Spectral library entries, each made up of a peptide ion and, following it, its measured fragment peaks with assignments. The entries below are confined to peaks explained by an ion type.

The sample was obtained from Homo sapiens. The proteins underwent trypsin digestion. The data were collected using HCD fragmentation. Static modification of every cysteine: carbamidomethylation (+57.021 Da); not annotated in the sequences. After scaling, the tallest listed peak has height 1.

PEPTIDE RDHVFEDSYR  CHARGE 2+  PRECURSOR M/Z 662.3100
425.22 | 1.00 y3
653.79 | 0.89 prec-NH3++
899.40 | 0.76 b7
175.12 | 0.54 y1
272.14 | 0.43 b2
1052.49 | 0.43 y8
653.30 | 0.40 prec-H2O++
136.08 | 0.19 imm Y
110.07 | 0.18 imm H
784.37 | 0.17 b6
915.42 | 0.17 y7
816.35 | 0.17 y6
540.24 | 0.17 y4
1149.49 | 0.09 b9
882.38 | 0.08 b7-NH3
508.26 | 0.07 b4
1167.51 | 0.07 y9
321.16 | 0.05 y2-NH3
Estimated confidence: very high

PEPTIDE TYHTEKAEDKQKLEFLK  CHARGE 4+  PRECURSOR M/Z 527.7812
615.33 | 1.00 y15+++
237.12 | 0.68 a2
523.53 | 0.45 prec-NH3++++
523.28 | 0.41 prec-H2O++++
462.00 | 0.34 y15++++ iso1
461.75 | 0.29 y15++++
569.65 | 0.22 y14+++
129.10 | 0.21 y1-H2O
669.69 | 0.21 y16+++
655.00 | 0.19 b16+++ iso1
147.11 | 0.16 y1
444.55 | 0.14 b11+++
654.67 | 0.14 b16+++
674.88 | 0.13 y11++
502.77 | 0.12 y16++++ iso1
265.12 | 0.12 b2
110.07 | 0.12 imm H
517.32 | 0.12 y8++
649.39 | 0.11 y5
402.18 | 0.11 b3
130.09 | 0.10 y1-NH3
502.52 | 0.10 y16++++
450.25 | 0.09 y11+++
487.24 | 0.09 b12+++
536.31 | 0.07 y4
639.36 | 0.07 y10++
616.98 | 0.06 b15+++
777.49 | 0.06 y6
538.24 | 0.06 b9++
574.84 | 0.06 y9++
853.97 | 0.05 y14++
Estimated confidence: very high

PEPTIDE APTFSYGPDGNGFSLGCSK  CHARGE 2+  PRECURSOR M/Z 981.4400
1295.57 | 1.00 y13
1238.55 | 0.53 y12
451.20 | 0.53 y4
1545.67 | 0.42 y15
1026.47 | 0.38 y10
651.31 | 0.33 y6
270.14 | 0.19 b3
1458.63 | 0.18 y14
855.40 | 0.18 y8
234.14 | 0.18 y2
129.10 | 0.17 y1-H2O
141.10 | 0.17 a2
147.11 | 0.16 y1
564.28 | 0.16 y5
136.08 | 0.14 imm Y
389.22 | 0.13 a4
169.10 | 0.12 b2
417.21 | 0.11 b4
Estimated confidence: very high